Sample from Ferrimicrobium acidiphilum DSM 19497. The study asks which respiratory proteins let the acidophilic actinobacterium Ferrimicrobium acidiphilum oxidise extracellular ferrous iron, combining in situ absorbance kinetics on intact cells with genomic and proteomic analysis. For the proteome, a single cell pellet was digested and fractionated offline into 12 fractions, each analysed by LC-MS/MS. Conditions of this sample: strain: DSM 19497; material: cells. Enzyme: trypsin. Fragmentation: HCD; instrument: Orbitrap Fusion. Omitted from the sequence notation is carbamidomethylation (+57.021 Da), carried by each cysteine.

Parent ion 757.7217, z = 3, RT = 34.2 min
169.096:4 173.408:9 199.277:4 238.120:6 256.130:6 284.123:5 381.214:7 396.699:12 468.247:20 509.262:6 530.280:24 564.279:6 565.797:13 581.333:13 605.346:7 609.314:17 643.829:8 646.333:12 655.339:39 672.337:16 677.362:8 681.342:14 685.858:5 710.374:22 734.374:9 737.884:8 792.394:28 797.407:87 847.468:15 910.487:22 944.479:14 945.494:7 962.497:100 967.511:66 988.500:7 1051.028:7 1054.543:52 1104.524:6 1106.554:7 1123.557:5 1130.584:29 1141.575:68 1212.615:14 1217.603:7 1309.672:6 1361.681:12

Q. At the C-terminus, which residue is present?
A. That is lysine (K).

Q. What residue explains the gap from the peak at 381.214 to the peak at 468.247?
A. Here the gap is 87.033, a match for serine (S) with its residue mass of 87.032.

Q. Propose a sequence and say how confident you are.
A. GLPSHIELDPASSGLSEISYAK - 0.99

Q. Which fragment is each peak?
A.
m/z 169.096: int(PA)
m/z 238.120: int(PAS-H2O)
m/z 256.130: int(PAS)
m/z 284.123: int(DPA)
m/z 381.214: y3
m/z 468.247: y4
m/z 530.280: b10++
m/z 564.279: int(PSHIE)
m/z 565.797: b11++
m/z 581.333: y5
m/z 605.346: b6
m/z 609.314: b12++
m/z 643.829: b13-H2O++
m/z 646.333: y13-H2O++
m/z 655.339: y13++
m/z 672.337: b14-H2O++
m/z 677.362: int(PSHIEL)
m/z 681.342: b14++
m/z 710.374: y6
m/z 737.884: b15++
m/z 797.407: y7
m/z 847.468: b8
m/z 910.487: y8
m/z 944.479: b9-H2O
m/z 962.497: b9
m/z 967.511: y9
m/z 1051.028: y20++
m/z 1054.543: y10
m/z 1123.557: y11-H2O
m/z 1130.584: b11
m/z 1141.575: y11
m/z 1212.615: y12
m/z 1309.672: y13
m/z 1361.681: b14

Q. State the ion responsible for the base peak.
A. The peak at m/z 962.497 is the ion b9, which here means the first 9 residues (GLPSHIELD), charge 1+.

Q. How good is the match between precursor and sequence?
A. The computed m/z is 757.7216; the error is therefore +0.1 ppm.

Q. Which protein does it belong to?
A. mRNA interferase (mazF9, A0A0D8FWG6), residues 54 to 75.

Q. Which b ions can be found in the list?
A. b6, b8, b9, b10, b11, b12, b14 and b15.